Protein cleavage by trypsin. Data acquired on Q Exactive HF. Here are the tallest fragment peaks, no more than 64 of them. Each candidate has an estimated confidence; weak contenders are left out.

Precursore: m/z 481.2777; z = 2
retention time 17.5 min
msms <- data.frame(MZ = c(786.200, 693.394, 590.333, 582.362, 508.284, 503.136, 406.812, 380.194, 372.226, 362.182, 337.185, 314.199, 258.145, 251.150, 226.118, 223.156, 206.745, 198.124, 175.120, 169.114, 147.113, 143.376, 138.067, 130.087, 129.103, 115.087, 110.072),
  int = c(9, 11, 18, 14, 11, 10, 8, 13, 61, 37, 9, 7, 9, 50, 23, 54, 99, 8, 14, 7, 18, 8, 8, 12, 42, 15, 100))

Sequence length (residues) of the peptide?
Residue count: 8.

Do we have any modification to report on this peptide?
None.

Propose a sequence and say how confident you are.
HIEPLPQK (0.98)

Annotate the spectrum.
imm. H 110.072
y1-H2O 129.103
y1-NH3 130.087
y1 147.113
internal PQ-CO 198.124
a2 223.156
internal PQ 226.118
b2 251.150
y2-NH3 258.145
b3-H2O 362.182
y3 372.226
b3 380.194
y5 582.362
b5 590.333
y6-H2O 693.394